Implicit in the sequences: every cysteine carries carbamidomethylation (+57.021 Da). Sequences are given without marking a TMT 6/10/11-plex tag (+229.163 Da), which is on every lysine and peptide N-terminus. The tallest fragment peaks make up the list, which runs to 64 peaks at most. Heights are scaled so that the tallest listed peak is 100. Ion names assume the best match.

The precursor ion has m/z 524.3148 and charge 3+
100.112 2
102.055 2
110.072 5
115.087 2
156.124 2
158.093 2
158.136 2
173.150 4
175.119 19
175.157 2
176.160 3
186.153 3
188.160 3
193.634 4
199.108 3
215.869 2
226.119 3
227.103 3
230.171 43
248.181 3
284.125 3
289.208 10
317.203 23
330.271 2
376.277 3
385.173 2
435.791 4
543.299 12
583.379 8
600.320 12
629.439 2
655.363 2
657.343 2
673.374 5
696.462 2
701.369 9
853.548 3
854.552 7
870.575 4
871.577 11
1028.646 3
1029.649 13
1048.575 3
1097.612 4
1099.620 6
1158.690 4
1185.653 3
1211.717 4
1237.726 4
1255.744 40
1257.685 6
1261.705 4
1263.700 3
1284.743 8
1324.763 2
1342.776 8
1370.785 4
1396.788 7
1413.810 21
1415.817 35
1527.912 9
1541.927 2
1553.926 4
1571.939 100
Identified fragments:
175.12 y1 +R
870.58 y5
435.79 y5^2
1028.65 y7 +GT
317.20 b1 +S
543.30 b3 +PE
600.32 b4 +G
701.37 b5 +T
158.09 y1-NH3
853.55 y5-NH3
289.21 a1
673.37 a5
102.06 imm(E)
230.17 tag ion
Proposed peptide: SPEGTPQKIR
Certainty: secure
Lower-ranked matches: none
Formula: C63[13C]8H121N17[15N]2O20
Share of listed intensity explained: 28%
Bond coverage: 5 of 9
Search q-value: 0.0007
Order not shown by the fragments: P2-E3, P6-I9

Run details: This sample is of Homo sapiens origin. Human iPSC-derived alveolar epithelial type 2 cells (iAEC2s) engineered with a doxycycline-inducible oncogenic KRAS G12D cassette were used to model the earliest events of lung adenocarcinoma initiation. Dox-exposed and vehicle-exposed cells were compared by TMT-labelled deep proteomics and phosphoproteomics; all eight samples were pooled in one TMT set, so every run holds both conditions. Sample details: strain: iPSC line with NKX2-1 GFP and SFTPC tdTomato reporters; material: iPSC-derived alveolar epithelial type 2 cells; genotype: doxycycline-inducible KRAS G12D in AAVS1; extract: whole proteome; tmt mix: doxycycline vs vehicle. Proteins were digested with trypsin. The spectra were recorded on Q Exactive HF-X. The peak lists were processed by MaxQuant, which moves fragments of known charge to their 1+ m/z.